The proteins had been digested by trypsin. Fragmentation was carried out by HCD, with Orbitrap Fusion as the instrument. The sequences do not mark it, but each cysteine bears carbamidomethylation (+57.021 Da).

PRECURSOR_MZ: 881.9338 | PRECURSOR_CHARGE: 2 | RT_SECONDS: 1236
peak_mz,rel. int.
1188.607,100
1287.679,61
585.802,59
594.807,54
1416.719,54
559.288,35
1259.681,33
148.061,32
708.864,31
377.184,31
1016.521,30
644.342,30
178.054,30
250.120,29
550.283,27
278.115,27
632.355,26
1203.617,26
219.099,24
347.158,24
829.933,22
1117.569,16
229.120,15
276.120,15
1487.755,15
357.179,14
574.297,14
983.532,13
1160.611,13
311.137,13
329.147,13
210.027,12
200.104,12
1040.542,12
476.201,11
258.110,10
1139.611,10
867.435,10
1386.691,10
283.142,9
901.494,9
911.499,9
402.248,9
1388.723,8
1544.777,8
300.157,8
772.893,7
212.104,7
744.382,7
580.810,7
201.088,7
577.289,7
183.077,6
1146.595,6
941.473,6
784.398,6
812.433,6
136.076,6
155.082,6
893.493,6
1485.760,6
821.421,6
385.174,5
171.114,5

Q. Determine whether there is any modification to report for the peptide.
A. No, nothing to report.

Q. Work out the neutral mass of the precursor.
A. Evaluating 2 × (m/z − 1.00728) gives 1761.853 Da.

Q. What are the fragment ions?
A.
- y1, 148.061
- y2, 219.099
- y3, 276.120
- y4, 347.158
- y5, 476.201
- y14, 1386.691
- y15, 1485.760
- b2, 278.115
- b3, 377.184
- b5, 632.355
- b8, 901.494
- b9, 1016.521
- b10, 1117.569
- b10++, 559.288
- b11, 1188.607
- b11++, 594.807
- b12, 1287.679
- b12++, 644.342
- b13, 1416.719
- b13++, 708.864
- b14, 1487.755
- b14++, 744.382
- b15, 1544.777
- b15++, 772.893
- y2-H2O, 201.088
- y3-H2O, 258.110
- y4-H2O, 329.147
- b10-H2O++, 550.283
- b11-H2O++, 585.802
- a2, 250.120
- a11, 1160.611
- a12, 1259.681
- a13, 1388.723
- internal-AV, 171.114
- internal-AGA, 200.104
- internal-VE, 229.120
- internal-AVE, 300.157
- internal-VEAG, 357.179
- internal-PTAD, 385.174
- immonium Y, 136.076

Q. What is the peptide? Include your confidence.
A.
  NYVVRPTADTAVEAGAE - 0.99

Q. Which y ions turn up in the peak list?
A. y1, y2, y3, y4, y5, y14 and y15.

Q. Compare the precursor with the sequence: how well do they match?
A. Theory gives m/z 881.9339; the error is then -0.2 ppm.